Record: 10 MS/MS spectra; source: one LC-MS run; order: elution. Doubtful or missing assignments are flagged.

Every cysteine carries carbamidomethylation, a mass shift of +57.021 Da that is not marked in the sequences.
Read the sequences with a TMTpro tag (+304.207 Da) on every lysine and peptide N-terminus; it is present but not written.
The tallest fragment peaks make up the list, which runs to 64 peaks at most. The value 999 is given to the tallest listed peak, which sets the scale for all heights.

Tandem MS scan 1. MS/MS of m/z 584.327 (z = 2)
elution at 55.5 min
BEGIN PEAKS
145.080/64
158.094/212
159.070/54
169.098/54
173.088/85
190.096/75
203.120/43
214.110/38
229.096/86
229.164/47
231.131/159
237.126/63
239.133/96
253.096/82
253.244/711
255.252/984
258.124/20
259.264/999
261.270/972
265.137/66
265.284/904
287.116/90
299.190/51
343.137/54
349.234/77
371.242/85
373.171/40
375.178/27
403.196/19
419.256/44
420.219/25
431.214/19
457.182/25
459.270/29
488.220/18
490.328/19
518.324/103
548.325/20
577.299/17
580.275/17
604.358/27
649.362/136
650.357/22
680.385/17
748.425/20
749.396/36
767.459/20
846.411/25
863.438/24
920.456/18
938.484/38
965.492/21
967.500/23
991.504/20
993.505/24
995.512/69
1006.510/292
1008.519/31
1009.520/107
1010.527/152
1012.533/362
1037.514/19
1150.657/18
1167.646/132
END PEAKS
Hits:
#1 NVMVSTGR, probability 90%
Mods: only the fixed ones
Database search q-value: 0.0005
Matched peaks: y1-17 158.094 | y4-17 403.196 | b1 419.256 | y4 420.219 | a2 490.328 | b2 518.324 | b3 649.362 | b4 748.425 | y7 749.396 | prec 1167.646

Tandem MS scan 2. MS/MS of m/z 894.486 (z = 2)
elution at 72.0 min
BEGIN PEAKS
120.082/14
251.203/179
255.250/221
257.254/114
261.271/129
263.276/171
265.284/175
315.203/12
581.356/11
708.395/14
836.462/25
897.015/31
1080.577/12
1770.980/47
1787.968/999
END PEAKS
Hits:
#1 QFQQGAAGNMK, probability 60%
#2 something unlisted, probability 40%
Matched peaks: imm(F) 120.082 | b3 708.395 | b4 836.462 | y8 1080.577 | prec 1787.968

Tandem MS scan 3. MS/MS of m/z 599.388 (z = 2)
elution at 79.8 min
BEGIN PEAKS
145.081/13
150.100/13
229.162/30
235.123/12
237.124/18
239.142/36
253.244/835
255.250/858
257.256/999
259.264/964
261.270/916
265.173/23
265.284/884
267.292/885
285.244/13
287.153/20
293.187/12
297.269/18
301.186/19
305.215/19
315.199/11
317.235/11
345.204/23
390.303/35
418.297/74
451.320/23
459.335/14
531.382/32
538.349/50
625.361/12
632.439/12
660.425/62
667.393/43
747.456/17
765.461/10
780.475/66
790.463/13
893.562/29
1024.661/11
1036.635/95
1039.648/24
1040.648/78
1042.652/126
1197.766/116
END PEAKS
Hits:
#1 ILELLHR, probability 85%
#2 something unlisted, probability 15%
Mods: only the fixed ones
Matched peaks: intact tag 305.215 | a1 390.303 | b1 418.297 | b2 531.382 | y4 538.349 | a3 632.439 | b3 660.425 | y5 667.393 | y6 780.475 | prec 1197.766

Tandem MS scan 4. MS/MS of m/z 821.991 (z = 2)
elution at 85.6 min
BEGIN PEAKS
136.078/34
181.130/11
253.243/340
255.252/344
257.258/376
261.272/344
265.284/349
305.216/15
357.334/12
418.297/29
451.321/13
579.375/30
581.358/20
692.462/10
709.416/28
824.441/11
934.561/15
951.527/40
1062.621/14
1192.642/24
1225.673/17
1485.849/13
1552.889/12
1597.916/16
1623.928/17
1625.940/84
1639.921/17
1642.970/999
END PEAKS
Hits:
#1 LYQNQLQK, probability 90%
Mods: only the fixed ones
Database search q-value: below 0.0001
From protein: Torsin (Tor1b, A0A8C2N1C1)
Matched peaks: imm(Y) 136.078 | intact tag 305.216 | b1 418.297 | y1 451.321 | y2 579.375 | b2 581.358 | y3 692.462 | b3 709.416 | y5 934.561 | b5 951.527 | y6 1062.621 | b7 1192.642 | y7 1225.673 | prec 1642.970

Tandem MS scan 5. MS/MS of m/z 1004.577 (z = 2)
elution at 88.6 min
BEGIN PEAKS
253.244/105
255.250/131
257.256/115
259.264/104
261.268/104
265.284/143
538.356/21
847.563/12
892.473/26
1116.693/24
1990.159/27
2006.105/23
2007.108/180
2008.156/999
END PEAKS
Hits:
#1 EQTASAPATPLVSK, probability 60%
#2 something unlisted, probability 40%
Matched peaks: y2 538.356 | y5 847.563 | b6 892.473 | y8 1116.693 | prec 2008.156

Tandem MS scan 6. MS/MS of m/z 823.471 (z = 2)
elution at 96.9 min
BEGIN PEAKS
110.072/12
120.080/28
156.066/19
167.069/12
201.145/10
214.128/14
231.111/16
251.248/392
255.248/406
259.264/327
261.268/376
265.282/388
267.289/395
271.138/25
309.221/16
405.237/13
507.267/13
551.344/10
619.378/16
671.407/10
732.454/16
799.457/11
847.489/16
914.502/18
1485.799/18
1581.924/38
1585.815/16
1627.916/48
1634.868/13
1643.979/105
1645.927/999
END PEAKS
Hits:
#1 NSILDQYGK, probability 90%
Mods: only the fixed ones
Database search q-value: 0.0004
From protein: AT hook containing transcription factor 1 (Ahctf1, A0A8C2MCJ9)
Matched peaks: b3 619.378 | y3 671.407 | b4 732.454 | y4 799.457 | b5 847.489 | y5 914.502

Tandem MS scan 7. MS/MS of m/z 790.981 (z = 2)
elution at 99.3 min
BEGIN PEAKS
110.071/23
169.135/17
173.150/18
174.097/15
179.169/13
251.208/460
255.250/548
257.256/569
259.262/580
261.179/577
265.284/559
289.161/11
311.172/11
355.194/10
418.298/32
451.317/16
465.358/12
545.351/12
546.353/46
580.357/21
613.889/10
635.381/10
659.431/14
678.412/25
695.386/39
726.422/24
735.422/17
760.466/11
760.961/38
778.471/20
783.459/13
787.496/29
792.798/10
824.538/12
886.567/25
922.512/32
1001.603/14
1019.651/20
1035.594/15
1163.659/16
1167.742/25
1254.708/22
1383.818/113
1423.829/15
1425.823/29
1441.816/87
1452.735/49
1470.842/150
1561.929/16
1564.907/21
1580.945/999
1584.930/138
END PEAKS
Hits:
#1 LQIQVDEK, probability 90%
Mods: only the fixed ones
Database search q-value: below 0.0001
Matched peaks: b1 418.298 | y1 451.317 | b2 546.353 | y2 580.357 | b3 659.431 | y3 695.386 | b4 787.496 | b5 886.567 | y5 922.512 | b6 1001.603 | y6 1035.594 | y7 1163.659 | prec 1580.945

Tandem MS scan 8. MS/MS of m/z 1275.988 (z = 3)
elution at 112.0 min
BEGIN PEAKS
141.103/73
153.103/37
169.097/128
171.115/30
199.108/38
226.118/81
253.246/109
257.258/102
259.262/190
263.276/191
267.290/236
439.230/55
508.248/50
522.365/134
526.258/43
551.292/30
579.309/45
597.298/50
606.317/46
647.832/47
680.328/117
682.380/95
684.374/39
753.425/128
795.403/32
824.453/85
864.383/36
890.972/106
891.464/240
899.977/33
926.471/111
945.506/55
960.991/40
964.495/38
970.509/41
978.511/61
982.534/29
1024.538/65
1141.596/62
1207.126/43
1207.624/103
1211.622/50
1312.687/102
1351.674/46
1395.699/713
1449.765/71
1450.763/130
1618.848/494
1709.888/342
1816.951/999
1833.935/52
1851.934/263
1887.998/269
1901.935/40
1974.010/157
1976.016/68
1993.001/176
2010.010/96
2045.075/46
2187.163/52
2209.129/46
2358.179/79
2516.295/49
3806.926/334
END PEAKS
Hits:
#1 NYTLDSAAATTPQAAASAPTPAPAASAASAAACAK, probability 90%
Mods: only the fixed ones
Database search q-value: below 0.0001
From protein: Acetyltransferase component of pyruvate dehydrogenase complex (Dlat, G3H2H5)
Matched peaks: internal-AP-28 141.103 | internal-AP 169.097 | internal-TP 199.108 | internal-PQ 226.118 | internal-PQAAA 439.230 | y2 522.365 | internal-PQAAAS 526.258 | y10^2 606.317 | y3 682.380 | y4 753.425 | y5 824.453 | y17-18^2 899.977 | y7 982.534 | y24^2 1207.126 | y24^2 M+1 1207.624 | b9 1211.622 | b10 1312.687 | b11-18 1395.699 | y13 1450.763 | y15 1618.848 | b14 1709.888 | y17 1816.951 | b16-18 1833.935 | b16 1851.934 | y18 1887.998 | b18-17 1993.001 | b18 2010.010 | b22-18 2358.179

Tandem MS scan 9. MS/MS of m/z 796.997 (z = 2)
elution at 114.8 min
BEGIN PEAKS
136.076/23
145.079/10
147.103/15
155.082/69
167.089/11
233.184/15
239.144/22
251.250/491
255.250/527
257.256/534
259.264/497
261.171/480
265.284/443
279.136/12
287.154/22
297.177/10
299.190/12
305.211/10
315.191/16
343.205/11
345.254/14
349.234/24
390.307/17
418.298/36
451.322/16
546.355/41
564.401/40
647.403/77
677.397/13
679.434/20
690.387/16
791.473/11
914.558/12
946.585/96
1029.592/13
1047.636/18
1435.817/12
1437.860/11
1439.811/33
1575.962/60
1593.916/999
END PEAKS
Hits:
#1 LQTPGLDLK, probability 90%
Mods: only the fixed ones
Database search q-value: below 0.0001
Matched peaks: a1 390.307 | b1 418.298 | y1 451.322 | b2 546.355 | y2 564.401 | b3 647.403 | y3 679.434 | b6 914.558 | y6 946.585 | b7 1029.592 | y7 1047.636

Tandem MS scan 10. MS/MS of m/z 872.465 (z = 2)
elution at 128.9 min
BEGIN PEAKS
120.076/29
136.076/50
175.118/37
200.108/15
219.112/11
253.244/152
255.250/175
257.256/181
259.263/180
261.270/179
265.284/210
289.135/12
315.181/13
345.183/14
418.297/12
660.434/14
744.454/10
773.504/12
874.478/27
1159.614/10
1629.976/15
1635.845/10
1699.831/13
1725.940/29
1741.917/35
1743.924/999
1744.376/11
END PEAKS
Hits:
#1 LIELTAEYACTR, probability 90%
Mods: only the fixed ones
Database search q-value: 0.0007
Matched peaks: imm(Y) 136.076 | y1 175.118 | b1 418.297 | b3 660.434 | b4 773.504 | prec 1743.924

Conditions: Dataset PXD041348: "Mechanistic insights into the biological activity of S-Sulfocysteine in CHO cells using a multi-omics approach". Organism(s): Cricetulus griseus. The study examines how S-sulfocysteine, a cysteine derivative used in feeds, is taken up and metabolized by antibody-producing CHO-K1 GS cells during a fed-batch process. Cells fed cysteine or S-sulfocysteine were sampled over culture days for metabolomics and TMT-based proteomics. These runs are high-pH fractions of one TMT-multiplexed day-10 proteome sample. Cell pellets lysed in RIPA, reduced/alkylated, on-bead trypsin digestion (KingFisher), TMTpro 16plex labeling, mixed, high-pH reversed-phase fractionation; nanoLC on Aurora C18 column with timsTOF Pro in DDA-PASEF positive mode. Recorded for this sample: run type: fraction series; strain: CHO-K1 GS; material: cells; extract: tryptic peptides, high pH reversed-phase fraction; fraction: fraction 3. enzyme=trypsin. Data were collected on timsTOF Pro.